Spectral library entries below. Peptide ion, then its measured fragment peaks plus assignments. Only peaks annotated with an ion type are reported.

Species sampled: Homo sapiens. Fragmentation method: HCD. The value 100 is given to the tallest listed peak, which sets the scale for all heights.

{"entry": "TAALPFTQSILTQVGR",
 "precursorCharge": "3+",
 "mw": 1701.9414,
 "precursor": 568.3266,
 "peakList": [
  {"mz": 120.082, "I": 5, "ann": "F immonium"},
  {"mz": 145.098, "I": 29, "ann": "a2"},
  {"mz": 173.094, "I": 47, "ann": "b2"},
  {"mz": 175.121, "I": 6, "ann": "y1"},
  {"mz": 217.135, "I": 17, "ann": "internal-PF-CO"},
  {"mz": 230.115, "I": 10, "ann": "internal-TQ"},
  {"mz": 232.142, "I": 12, "ann": "y2"},
  {"mz": 244.131, "I": 65, "ann": "b3"},
  {"mz": 245.131, "I": 18, "ann": "internal-PF"},
  {"mz": 328.168, "I": 10, "ann": "internal-PFT-H2O"},
  {"mz": 329.221, "I": 10, "ann": "a4"},
  {"mz": 331.211, "I": 19, "ann": "y3"},
  {"mz": 346.179, "I": 11, "ann": "internal-PFT"},
  {"mz": 357.216, "I": 17, "ann": "b4"},
  {"mz": 459.272, "I": 22, "ann": "y4"},
  {"mz": 474.239, "I": 13, "ann": "internal-PFTQ"},
  {"mz": 560.320, "I": 78, "ann": "y5"},
  {"mz": 601.339, "I": 6, "ann": "b6"},
  {"mz": 655.397, "I": 5, "ann": "y6-H2O"},
  {"mz": 664.875, "I": 19, "ann": "y12-H2O(2+)"},
  {"mz": 673.405, "I": 100, "ann": "y6"},
  {"mz": 673.877, "I": 12, "ann": "y12(2+)"},
  {"mz": 786.492, "I": 23, "ann": "y7"},
  {"mz": 855.511, "I": 5, "ann": "y8-H2O"},
  {"mz": 873.523, "I": 45, "ann": "y8"},
  {"mz": 899.469, "I": 9, "ann": "b9-H2O"},
  {"mz": 917.483, "I": 7, "ann": "b9"},
  {"mz": 1001.583, "I": 10, "ann": "y9"},
  {"mz": 1084.630, "I": 4, "ann": "y10-H2O"},
  {"mz": 1102.631, "I": 14, "ann": "y10"}
]}
Est. probability: 0.99

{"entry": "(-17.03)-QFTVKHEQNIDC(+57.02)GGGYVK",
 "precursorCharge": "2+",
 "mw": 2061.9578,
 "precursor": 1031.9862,
 "peakList": [
  {"mz": 129.102, "I": 100, "ann": "y1-H2O"},
  {"mz": 130.086, "I": 16, "ann": "y1-NH3"},
  {"mz": 136.076, "I": 34, "ann": "Y immonium"},
  {"mz": 147.113, "I": 35, "ann": "y1"},
  {"mz": 228.171, "I": 19, "ann": "y2-H2O"},
  {"mz": 246.181, "I": 40, "ann": "y2"},
  {"mz": 267.109, "I": 17, "ann": "internal-HE"},
  {"mz": 332.103, "I": 14, "ann": "internal-C(+57.02)GGG"},
  {"mz": 342.145, "I": 14, "ann": "b3-H2O"},
  {"mz": 360.156, "I": 49, "ann": "b3"},
  {"mz": 409.245, "I": 15, "ann": "y3"},
  {"mz": 441.213, "I": 15, "ann": "b4-H2O"},
  {"mz": 466.266, "I": 25, "ann": "y4"},
  {"mz": 523.289, "I": 17, "ann": "y5"},
  {"mz": 580.310, "I": 27, "ann": "y6"},
  {"mz": 706.368, "I": 90, "ann": "b6-H2O"},
  {"mz": 738.832, "I": 29, "ann": "y13(2+)"},
  {"mz": 740.341, "I": 71, "ann": "y7"},
  {"mz": 802.879, "I": 21, "ann": "y14(2+)"},
  {"mz": 827.868, "I": 16, "ann": "b15(2+)"},
  {"mz": 853.422, "I": 32, "ann": "b7"},
  {"mz": 855.367, "I": 51, "ann": "y8"},
  {"mz": 981.481, "I": 18, "ann": "b8"},
  {"mz": 1023.480, "I": 22, "ann": "precursor-NH3(2+)"},
  {"mz": 1082.493, "I": 25, "ann": "y10"},
  {"mz": 1095.524, "I": 16, "ann": "b9"},
  {"mz": 1193.525, "I": 17, "ann": "y11-NH3"},
  {"mz": 1208.607, "I": 17, "ann": "b10"},
  {"mz": 1210.556, "I": 26, "ann": "y11"},
  {"mz": 1323.635, "I": 33, "ann": "b11"},
  {"mz": 1339.595, "I": 57, "ann": "y12"},
  {"mz": 1476.655, "I": 85, "ann": "y13"},
  {"mz": 1604.747, "I": 14, "ann": "y14"},
  {"mz": 1654.725, "I": 17, "ann": "b15"}
]}
Est. probability: 0.99